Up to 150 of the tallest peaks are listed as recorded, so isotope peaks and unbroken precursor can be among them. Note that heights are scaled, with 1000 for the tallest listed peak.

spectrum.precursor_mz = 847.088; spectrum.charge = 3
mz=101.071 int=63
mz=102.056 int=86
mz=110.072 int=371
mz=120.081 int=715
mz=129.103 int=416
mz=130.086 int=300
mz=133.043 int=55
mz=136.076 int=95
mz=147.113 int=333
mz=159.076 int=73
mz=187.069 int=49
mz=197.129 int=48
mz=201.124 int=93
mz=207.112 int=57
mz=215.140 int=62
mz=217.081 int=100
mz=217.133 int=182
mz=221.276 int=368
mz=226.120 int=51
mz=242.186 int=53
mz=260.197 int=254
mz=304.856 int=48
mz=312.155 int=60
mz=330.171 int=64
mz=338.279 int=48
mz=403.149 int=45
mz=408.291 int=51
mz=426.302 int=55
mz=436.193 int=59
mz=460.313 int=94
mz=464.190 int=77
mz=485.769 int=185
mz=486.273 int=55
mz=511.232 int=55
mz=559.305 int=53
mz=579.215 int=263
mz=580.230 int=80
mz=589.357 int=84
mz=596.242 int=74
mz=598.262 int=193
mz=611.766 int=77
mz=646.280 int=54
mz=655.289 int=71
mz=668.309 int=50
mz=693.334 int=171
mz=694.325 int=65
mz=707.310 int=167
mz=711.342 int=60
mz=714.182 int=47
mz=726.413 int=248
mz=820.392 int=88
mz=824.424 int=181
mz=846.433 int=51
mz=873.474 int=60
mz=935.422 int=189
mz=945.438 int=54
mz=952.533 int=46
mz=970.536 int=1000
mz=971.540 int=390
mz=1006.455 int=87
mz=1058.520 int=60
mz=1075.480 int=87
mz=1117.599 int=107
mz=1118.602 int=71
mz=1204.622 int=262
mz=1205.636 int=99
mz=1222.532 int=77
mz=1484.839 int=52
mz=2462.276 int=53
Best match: (pyro)-QSQHDKIDASELSFPFHESILK
Match confidence: 99%
Modifications: cyclisation to pyroglutamate on the N-terminus
From protein: Lamina-associated polypeptide 2, isoform alpha (TMPO, P42166)
Assigned peaks: 101.07 (imm Q) | 102.06 (imm E) | 110.07 (imm H) | 120.08 (imm F) | 129.10 (y(1)-H2O+) | 130.09 (y(1)-NH3+) | 147.11 (y(1)+) | 159.08 (int(AS)) | 201.12 (int(LS)) | 217.08 (int(SE)) | 242.19 (y(2)-H2O+) | 260.20 (y(2)+) | 436.19 (a(4)+) | 460.31 (y(4)+) | 464.19 (b(4)+) | 485.77 (y(8)++) | 486.27 (y(8)++ M+1) | 511.23 (int(PFHE)) | 559.31 (y(9)++) | 579.22 (b(5)+) | 589.36 (y(5)+) | 598.26 (int(PFHES)) | 611.77 (b(11)++) | 668.31 (b(12)++) | 707.31 (b(6)+) | 711.34 (int(PFHESI)) | 726.41 (y(6)+) | 820.39 (b(7)+) | 873.47 (y(7)+) | 935.42 (b(8)+) | 952.53 (y(8)-H2O+) | 970.54 (y(8)+) | 971.54 (y(8)+ M+1) | 1006.46 (b(9)+) | 1075.48 (b(10)-H2O+) | 1117.60 (y(9)+) | 1118.60 (y(9)+ M+1) | 1204.62 (y(10)+) | 1205.64 (y(10)+ M+1) | 1222.53 (b(11)+)

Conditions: The sample under study is from Homo sapiens. Recorded for this sample: material: colon tissue; method: LC-MS/MS, Q Exactive HF. Digestion enzyme: trypsin. Fragmentation used: HCD.